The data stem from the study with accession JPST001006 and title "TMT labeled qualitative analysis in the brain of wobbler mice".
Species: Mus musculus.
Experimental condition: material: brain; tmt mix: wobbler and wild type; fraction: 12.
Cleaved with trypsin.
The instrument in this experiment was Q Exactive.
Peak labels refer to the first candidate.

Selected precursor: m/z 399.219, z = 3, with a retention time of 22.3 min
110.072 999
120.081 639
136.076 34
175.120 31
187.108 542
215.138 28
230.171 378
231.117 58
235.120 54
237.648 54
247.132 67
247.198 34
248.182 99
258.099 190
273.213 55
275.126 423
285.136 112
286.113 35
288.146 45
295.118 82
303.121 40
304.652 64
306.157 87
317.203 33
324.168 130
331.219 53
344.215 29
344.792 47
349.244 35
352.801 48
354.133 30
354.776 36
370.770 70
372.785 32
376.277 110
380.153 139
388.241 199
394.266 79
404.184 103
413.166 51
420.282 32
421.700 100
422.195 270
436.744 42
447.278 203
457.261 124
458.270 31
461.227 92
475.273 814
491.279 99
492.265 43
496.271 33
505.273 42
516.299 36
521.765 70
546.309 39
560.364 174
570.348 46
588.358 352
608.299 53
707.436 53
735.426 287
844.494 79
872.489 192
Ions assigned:
| m/z | ion |
|---|---|
| 187.11 | y2 +PA |
| 324.17 | y3 +H |
| 461.23 | y4 +H |
| 231.12 | y4^2 |
| 608.30 | y5 +F |
| 304.65 | y5^2 |
| 331.22 | b1 +(tmt)-T |
| 388.24 | b2 +G |
| 475.27 | b3 +S |
| 588.36 | b4 +L |
| 735.43 | b5 +F |
| 872.49 | b6 +H |
| 436.74 | b6^2 |
| 505.27 | b7^2 +H |
| 306.16 | y3-H2O |
| 457.26 | b3-H2O |
| 570.35 | b4-H2O |
| 496.27 | b7-H2O^2 |
| 447.28 | a3 |
| 560.36 | a4 |
| 707.44 | a5 |
| 844.49 | a6 |
| 235.12 | internal-HP |
| 247.13 | internal-HH-CO |
| 275.13 | internal-HH |
| 285.14 | internal-FH |
| 422.20 | internal-FHH |
| 110.07 | imm(H) |
| 120.08 | imm(F) |
| 230.17 | whole tag |
Call: (tmt)-TGSLFHHPA
Certainty: near certain, 99%
Theoretical neutral mass: 1194.6348 Da; From protein: Proline dehydrogenase 1, mitochondrial (Prodh, Q9WU79); Protein positions: 591-599; Stretches of unproven order: P8-A9